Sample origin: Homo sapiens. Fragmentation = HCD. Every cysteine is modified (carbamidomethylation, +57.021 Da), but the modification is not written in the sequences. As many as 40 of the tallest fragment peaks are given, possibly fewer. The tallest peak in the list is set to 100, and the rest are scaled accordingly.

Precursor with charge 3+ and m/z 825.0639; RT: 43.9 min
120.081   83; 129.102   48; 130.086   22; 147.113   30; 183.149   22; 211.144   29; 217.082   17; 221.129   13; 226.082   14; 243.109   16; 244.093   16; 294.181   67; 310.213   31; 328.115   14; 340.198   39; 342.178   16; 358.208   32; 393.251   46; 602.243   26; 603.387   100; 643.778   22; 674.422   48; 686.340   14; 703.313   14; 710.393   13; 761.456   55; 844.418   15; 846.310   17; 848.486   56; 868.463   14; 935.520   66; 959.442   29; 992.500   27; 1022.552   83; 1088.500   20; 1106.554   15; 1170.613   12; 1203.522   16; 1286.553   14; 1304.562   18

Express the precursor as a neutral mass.
By the relation M = (m/z − 1.00728) × 3, M is 2472.170 Da.

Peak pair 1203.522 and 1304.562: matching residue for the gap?
The step is 101.040; threonine (T) has residue mass 101.048 and matches it.

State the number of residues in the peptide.
Residues: 25.

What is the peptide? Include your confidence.
KAGTPSGSSADEDTFSSSSAPIVFK, very strong, 99%

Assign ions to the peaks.
120.081	b3-H2O++
129.102	y1-H2O
130.086	y1-NH3
147.113	y1
183.149	PI-CO internal
211.144	PI internal
217.082	DT internal
294.181	y2
310.213	PIV internal
340.198	b4-H2O
358.208	b4
393.251	y3
603.387	y5
643.778	b14-H2O++
674.422	y6
686.340	b8
761.456	y7
844.418	b10
848.486	y8
935.520	y9
959.442	b11
1022.552	y10
1203.522	b13
1286.553	b14-H2O
1304.562	b14

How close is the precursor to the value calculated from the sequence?
Compared with the calculated m/z (825.0625), the error amounts to +1.7 ppm.